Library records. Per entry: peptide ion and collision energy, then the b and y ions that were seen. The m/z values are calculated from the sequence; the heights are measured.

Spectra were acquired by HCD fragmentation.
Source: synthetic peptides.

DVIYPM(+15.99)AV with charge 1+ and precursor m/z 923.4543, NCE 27
215.103|3.0 [b2]
328.187|12.0 [b3]
336.159|3.0 [y3]
433.212|100.0 [y4]
491.250|2.0 [b4]
596.275|20.0 [y5]
709.359|2.0 [y6]
806.375|3.0 [b7]

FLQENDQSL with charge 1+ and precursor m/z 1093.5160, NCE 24
261.160|5.0 [b2]
347.193|8.0 [y3]
389.218|26.0 [b3]
462.219|3.0 [y4]
518.261|32.0 [b4]
576.262|35.0 [y5]
632.304|42.0 [b5]
705.305|46.0 [y6]
747.331|96.0 [b6]
833.364|75.0 [y7]
875.389|100.0 [b7]
946.448|6.0 [y8]
962.421|81.0 [b8]

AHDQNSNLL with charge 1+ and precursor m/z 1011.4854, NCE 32
209.103|100.0 [b2]
324.130|71.0 [b3]
452.189|45.0 [b4]
566.232|32.0 [b5]
653.264|19.0 [b6]
767.307|59.0 [b7]
880.391|39.0 [b8]

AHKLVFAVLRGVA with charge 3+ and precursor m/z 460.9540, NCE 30
209.103|29.0 [b2]
275.179|6.0 [b5 2+]
307.703|6.0 [y6 2+]
337.198|7.0 [b3]
348.713|12.0 [b6 2+]
384.232|11.0 [b7 2+]
402.246|15.0 [y4]
450.282|19.0 [b4]
515.330|100.0 [y5]
549.351|18.0 [b5]
586.879|3.0 [y11 2+]
596.869|12.0 [b11 2+]
614.398|98.0 [y6]
685.436|80.0 [y7]
696.419|7.0 [b6]
767.456|14.0 [b7]
832.504|23.0 [y8]
931.572|3.0 [y9]

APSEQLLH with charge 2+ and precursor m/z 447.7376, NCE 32
156.077|100.0 [y1]
169.097|19.0 [b2]
256.129|3.0 [b3]
269.161|32.0 [y2]
382.245|13.0 [y3]
385.172|1.0 [b4]
412.219|88.0 [y7 2+]
510.303|9.0 [y4]
513.230|2.0 [b5]
626.314|3.0 [b6]
639.346|17.0 [y5]
726.378|73.0 [y6]
823.431|9.0 [y7]